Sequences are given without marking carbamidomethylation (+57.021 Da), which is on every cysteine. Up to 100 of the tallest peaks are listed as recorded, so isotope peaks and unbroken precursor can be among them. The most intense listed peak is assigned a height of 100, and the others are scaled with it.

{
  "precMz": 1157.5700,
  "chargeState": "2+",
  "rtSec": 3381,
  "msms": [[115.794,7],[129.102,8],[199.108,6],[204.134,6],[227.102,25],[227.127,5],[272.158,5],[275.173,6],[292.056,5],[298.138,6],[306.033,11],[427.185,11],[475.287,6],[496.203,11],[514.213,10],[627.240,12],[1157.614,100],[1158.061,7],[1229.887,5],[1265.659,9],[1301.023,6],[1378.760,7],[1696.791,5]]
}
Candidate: (+26.02)-AEAESMYQIKYEELQSLAGK (low, 40%)
Measured neutral mass: 2313.125 Da
Ion assignments:
| m/z | ion |
|---|---|
| 204.134 | y2+ |
| 275.173 | y3+ |
| 475.287 | y5+ |
| 1265.659 | y11+ |
| 1378.760 | y12+ |
| 227.102 | b2+ |
| 298.138 | b3+ |
| 427.185 | b4+ |
| 514.213 | b5+ |
| 129.102 | y1-H2O+ |
| 496.203 | b5-H2O+ |
| 627.240 | b6-H2O+ |
| 199.108 | a2+ |
| 272.158 | SLA internal |

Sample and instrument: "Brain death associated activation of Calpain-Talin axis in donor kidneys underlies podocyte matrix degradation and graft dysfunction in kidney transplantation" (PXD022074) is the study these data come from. The sample analysed here came from Homo sapiens. Conditions of this sample: run type: fraction series; material: kidney cortex biopsy, pooled; fraction: gel slice 13. Proteins were digested with trypsin. The spectra were recorded on Q Exactive HF.